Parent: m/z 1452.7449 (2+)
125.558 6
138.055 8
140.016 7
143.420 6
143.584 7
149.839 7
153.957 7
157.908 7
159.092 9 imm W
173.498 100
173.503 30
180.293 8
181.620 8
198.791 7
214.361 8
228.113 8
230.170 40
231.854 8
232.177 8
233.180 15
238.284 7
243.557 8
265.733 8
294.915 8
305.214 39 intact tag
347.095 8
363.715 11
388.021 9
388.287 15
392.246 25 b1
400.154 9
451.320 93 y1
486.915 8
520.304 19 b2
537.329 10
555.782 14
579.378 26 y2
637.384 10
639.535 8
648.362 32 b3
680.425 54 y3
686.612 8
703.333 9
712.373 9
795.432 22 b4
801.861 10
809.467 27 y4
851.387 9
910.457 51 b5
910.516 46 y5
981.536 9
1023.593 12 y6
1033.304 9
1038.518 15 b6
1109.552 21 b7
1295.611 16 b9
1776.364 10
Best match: (tmtpro)-SQQFDQAADAELSWITETQK(tmtpro)
P(correct): 0.99
PTMs: a TMTpro tag on the N-terminus and a TMTpro tag on K20 | Formula: C115[13C]14H200N28[15N]4O43 | Error: -1.6 ppm | Cleavages seen: 14 of 19 | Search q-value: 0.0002 | Precursor neutral mass: 2903.475 Da | Residues whose order the peaks leave open: A8-D9, A10-W14

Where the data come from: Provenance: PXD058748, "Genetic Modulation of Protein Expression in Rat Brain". The sample originates from Rattus norvegicus. Sample conditions: material: whole brain. The proteins were cleaved with trypsin. Instrument: Orbitrap Fusion, HCD.